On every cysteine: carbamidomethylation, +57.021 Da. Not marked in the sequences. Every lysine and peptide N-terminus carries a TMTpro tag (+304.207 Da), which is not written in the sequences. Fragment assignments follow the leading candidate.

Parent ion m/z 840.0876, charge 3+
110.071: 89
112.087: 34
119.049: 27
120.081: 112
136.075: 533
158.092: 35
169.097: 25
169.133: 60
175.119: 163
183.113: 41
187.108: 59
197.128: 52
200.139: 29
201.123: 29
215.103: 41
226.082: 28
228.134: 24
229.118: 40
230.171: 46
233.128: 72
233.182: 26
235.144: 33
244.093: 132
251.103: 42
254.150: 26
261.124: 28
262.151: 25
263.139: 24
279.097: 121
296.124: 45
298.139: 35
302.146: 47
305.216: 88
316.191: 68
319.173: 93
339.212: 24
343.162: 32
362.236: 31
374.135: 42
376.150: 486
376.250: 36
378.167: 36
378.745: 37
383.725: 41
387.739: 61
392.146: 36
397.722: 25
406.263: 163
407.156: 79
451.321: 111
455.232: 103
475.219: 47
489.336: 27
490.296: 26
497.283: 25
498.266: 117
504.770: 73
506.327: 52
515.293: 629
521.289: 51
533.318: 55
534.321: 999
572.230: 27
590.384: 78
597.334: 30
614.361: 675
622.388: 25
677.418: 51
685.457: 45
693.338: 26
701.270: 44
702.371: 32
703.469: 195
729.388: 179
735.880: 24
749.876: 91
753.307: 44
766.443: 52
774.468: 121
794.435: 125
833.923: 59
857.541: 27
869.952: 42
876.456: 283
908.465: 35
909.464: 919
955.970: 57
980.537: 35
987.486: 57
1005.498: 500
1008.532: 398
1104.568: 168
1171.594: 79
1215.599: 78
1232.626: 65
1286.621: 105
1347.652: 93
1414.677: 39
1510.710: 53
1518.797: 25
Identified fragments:
* 175.119 = y1 +R
* 262.151 = y2 +S
* 319.173 = y3 +G
* 515.293 = y5 +PV
* 614.361 = y6 +V
* 729.388 = y7 +D
* 876.456 = y8 +F
* 1005.498 = y9 +E
* 1104.568 = y10 +V
* 1232.626 = y11 +Q
* 1347.652 = y12 +D
* 1510.710 = y13 +Y
* 406.263 = b1 +T
* 534.321 = b2 +Q
* 794.435 = b4 +PY
* 909.464 = b5 +D
* 1008.532 = b6 +V
* 1171.594 = b7 +Y
* 1286.621 = b8 +D
* 1414.677 = b9 +Q
* 158.092 = y1-NH3
* 302.146 = y3-NH3
* 497.283 = y5-H2O
* 498.266 = y5-NH3
* 597.334 = y6-NH3
* 987.486 = y9-H2O
* 1215.599 = y11-NH3
* 506.327 = a2
* 766.443 = a4
* 980.537 = a6
* 169.133 = internal-VP-CO
* 187.108 = internal-DV-CO
* 197.128 = internal-VP
* 200.139 = internal-QV-CO
* 201.123 = internal-VE-CO
* 215.103 = internal-DV
* 228.134 = internal-QV
* 229.118 = internal-VE
* 233.128 = internal-PY-CO
* 235.144 = internal-VY-CO
* 244.093 = internal-DQ
* 251.103 = internal-YD-CO
* 254.150 = internal-PVG
* 261.124 = internal-PY
* 263.139 = internal-VY
* 279.097 = internal-YD
* 343.162 = internal-DQV
* 374.135 = internal-EFD-H2O
* 376.150 = internal-PYD
* 378.167 = internal-YDV
* 392.146 = internal-EFD
* 407.156 = internal-YDQ
* 475.219 = internal-PYDV
* 753.307 = internal-PYDVYD
* 112.087 = imm(R-NH3)
* 120.081 = imm(F)
* 136.075 = imm(Y)
* 305.216 = tag ion
Suggested sequence: TQPYDVYDQVEFDVPVGSR (confidence 0.99)
PTMs: only the fixed ones
Chemical formula: C107[13C]7H169N25[15N]2O37
Calculated monoisotopic mass: 2517.2348 Da
Mass error: +2.4 ppm
Intensity explained: 80%
Bonds covered: 16 of 18
Measured neutral mass: 2517.241 Da
Residues whose order the peaks leave open: P3-Y4, P15-V16

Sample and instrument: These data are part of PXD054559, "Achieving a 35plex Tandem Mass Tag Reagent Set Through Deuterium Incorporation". Sampled organism(s): Homo sapiens. Experimental condition: material: cells. Digested with trypsin. The fragmentation method was HCD.